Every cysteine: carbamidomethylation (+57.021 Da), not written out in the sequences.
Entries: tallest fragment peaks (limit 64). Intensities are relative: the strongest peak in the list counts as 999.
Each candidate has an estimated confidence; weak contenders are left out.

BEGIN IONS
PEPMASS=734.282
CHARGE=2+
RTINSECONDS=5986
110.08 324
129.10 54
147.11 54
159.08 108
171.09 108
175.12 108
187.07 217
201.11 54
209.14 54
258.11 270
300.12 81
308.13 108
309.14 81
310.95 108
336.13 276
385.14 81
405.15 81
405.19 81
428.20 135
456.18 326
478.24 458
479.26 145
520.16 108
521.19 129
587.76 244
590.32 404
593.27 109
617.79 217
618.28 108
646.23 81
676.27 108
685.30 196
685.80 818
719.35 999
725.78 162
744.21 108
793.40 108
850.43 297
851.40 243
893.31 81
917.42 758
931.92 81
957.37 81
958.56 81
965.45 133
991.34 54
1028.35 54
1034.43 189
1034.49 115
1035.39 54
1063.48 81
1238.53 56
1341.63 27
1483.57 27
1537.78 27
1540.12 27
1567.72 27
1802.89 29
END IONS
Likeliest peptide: (pyro)-QSHS(ph)DGSLDTMAR
ID confidence: 98%
Modifications: cyclisation to pyroglutamate on the N-terminus and phosphorylation on S4
Calculated monoisotopic mass: 1466.5497 Da
Bonds covered: 4 of 12
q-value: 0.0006
Stretches of unproven order: Q1-H3, S4-L8, T10-A12
Peak annotations:
y4: 478.24
b3: 336.13
y5: 593.27
y1: 175.12
b4-H3PO4: 405.15

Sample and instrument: Proteins were cut into peptides with trypsin. Spectra were acquired on TripleTOF 5600.